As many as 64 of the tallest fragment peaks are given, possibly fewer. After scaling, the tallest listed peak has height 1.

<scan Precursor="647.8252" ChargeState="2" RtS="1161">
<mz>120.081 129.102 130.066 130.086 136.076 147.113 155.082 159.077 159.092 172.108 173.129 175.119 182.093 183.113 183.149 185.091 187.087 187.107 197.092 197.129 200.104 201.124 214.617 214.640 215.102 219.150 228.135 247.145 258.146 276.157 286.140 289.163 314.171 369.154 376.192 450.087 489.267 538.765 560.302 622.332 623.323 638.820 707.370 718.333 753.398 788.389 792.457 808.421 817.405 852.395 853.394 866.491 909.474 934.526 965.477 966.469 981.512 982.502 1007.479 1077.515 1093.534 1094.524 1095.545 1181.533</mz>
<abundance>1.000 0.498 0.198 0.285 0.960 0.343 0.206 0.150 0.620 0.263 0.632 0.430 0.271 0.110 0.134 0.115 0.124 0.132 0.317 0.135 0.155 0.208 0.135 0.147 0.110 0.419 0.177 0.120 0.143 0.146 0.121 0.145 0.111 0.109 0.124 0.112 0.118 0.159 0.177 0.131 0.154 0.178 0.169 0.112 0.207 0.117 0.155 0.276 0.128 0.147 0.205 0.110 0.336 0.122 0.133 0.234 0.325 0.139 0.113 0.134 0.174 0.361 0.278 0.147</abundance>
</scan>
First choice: QAWTTFANVEK
Probability correct: 99%
Alternatives: none found
Monoisotopic mass: 1293.6354 Da
Precursor error: +0.4 ppm
Backbone bonds with an ion: 8 of 10
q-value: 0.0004
Order not fixed by the main ion series: Q1-A2, N8-V9
Fragment assignments:
F immonium	120.081
y1-H2O	129.102
y1-NH3	130.086
y1	147.113
W immonium	159.092
a2	172.108
b2-H2O	182.093
b2	200.104
y2-H2O	258.146
y2	276.157
b3-NH3	369.154
y4	489.267
y5	560.302
p-H2O++	638.820
y6	707.370
y7	808.421
y8	909.474
y9	1095.545

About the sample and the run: The protease used was trypsin. Instrument used: Q Exactive HF. Fragmentation used: HCD.